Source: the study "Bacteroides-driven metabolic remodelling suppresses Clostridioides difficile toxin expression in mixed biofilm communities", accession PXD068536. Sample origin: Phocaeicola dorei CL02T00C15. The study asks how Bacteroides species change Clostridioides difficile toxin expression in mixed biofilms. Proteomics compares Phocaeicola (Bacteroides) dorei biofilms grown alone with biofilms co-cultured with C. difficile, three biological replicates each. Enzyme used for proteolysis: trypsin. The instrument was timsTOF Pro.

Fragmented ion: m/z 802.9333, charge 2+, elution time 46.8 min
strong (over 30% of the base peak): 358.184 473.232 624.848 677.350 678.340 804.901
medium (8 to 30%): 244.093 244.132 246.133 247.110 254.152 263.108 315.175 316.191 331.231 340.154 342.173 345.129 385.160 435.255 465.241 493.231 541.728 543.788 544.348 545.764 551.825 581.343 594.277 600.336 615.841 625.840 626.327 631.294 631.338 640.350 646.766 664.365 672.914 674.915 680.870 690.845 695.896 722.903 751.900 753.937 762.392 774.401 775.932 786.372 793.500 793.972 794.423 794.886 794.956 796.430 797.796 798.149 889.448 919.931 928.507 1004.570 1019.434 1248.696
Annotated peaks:
677.350 → y6
1004.570 → y9 +TLI
1248.696 → y11 +PF
624.848 → y11++
244.093 → b2 +NE
928.507 → b8
615.841 → y11-H2O++
340.154 → b3-NH3
794.423 → prec-NH3++
Rank 1: NELPFTLIADTDKK, probability 0.90
Modified residues: none; Elemental formula: C72H117N17O24; Calculated mass: 1603.8457 Da; Error: +3.9 ppm; Bond coverage: 4 of 13; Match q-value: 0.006; Measured neutral mass: 1603.852 Da; Order not fixed by the main ion series: N1-E2, P4-F5, T6-I8, A9-K14